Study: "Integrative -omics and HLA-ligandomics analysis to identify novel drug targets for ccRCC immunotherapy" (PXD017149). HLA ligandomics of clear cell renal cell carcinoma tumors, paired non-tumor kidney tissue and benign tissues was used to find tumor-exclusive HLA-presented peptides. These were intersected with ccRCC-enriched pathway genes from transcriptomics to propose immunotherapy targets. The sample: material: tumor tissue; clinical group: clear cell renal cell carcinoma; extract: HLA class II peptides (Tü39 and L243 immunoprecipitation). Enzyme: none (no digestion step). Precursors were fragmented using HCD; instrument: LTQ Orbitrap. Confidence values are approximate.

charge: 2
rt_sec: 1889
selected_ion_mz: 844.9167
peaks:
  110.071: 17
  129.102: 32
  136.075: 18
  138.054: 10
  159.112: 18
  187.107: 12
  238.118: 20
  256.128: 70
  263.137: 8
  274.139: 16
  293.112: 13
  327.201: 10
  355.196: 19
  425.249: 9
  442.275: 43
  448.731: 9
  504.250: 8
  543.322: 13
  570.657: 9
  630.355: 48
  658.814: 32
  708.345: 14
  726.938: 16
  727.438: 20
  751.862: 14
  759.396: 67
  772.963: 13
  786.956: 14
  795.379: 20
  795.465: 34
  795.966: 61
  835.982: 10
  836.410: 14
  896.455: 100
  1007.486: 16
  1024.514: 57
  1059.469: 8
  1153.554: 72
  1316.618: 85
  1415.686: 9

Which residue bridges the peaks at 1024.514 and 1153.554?
With a residue mass of 129.043, glutamate (E) matches the gap of 129.040.

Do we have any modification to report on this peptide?
Nope.

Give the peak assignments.
y4 442.275
y5 543.322
y6 630.355
y7 759.396
y8 896.455
y8++ 448.731
y9 1024.514
y10 1153.554
y11 1316.618
y11++ 658.814
y12 1415.686
y12++ 708.345
y13++ 751.862
y14++ 795.379
b2 187.107
b3 274.139
b9 1059.469
y4-NH3 425.249
y9-NH3 1007.486
y9-NH3++ 504.250
b3-H2O 256.128
b4-H2O 355.196
a2 159.112
int. VY 263.137
int. YE 293.112
immonium H 110.071
immonium Y 136.075

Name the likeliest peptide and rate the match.
VSSVYEQHESTPLRG
Estimated confidence: 99%

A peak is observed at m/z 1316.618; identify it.
m/z 1316.618 corresponds to y11, i.e. the last 11 residues (YEQHESTPLRG), charge 1+.

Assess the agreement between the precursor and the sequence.
Theoretical m/z 844.9156; mass error +1.4 ppm.

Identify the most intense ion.
m/z 896.455, ion y8, the last 8 residues (HESTPLRG), charge 1+.

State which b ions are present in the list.
b2, b3 and b9.